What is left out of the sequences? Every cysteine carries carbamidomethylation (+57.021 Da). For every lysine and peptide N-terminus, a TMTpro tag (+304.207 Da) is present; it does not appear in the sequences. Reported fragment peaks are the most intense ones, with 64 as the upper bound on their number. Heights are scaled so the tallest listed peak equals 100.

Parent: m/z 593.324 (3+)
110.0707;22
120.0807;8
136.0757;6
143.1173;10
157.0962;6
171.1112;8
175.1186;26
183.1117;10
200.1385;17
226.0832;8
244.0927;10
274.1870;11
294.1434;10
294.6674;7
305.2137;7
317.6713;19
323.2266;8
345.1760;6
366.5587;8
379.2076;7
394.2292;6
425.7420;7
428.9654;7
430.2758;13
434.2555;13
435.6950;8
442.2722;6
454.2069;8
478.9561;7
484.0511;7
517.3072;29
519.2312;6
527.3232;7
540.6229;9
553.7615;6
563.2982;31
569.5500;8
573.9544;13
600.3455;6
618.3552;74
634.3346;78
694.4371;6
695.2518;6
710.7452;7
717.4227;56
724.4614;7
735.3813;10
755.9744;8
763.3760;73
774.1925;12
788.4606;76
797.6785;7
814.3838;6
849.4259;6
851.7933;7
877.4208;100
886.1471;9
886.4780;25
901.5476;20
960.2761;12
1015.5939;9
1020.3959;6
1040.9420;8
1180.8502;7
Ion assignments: 143.1173 (internal AV-CO); 157.0962 (internal GV); 171.1112 (internal AV); 175.1186 (y1); 226.0832 (internal EN-H2O); 244.0927 (internal EN); 274.1870 (y2); 305.2137 (intact tag); 345.1760 (internal VTSG); 430.2758 (y4); 434.2555 (b1); 442.2722 (y9-H2O++); 517.3072 (y5); 563.2982 (b2); 600.3455 (y6-H2O); 618.3552 (y6); 634.3346 (b3); 717.4227 (y7); 735.3813 (a4); 763.3760 (b4); 788.4606 (y8); 849.4259 (a5); 877.4208 (b5); 901.5476 (y9); 1015.5939 (y10)
Best hit: EEAENIAVTSGVVR - 0.99
PTMs: only the fixed ones
Calculated monoisotopic mass: 1776.9542 Da
Matched intensity: 66%
Protein: Gamma-synuclein (SNCG, O76070)
Protein positions: 83-96
Neutral mass: 1776.950 Da

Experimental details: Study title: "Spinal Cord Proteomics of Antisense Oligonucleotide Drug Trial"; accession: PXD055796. Sample organism: Homo sapiens. Recorded for this sample: run type: fraction series; material: spinal cord tissue; extract: high-pH reversed-phase peptide fraction; fraction: 43. Proteins were subjected to digestion with trypsin. Run on Orbitrap Astral, fragmented with HCD.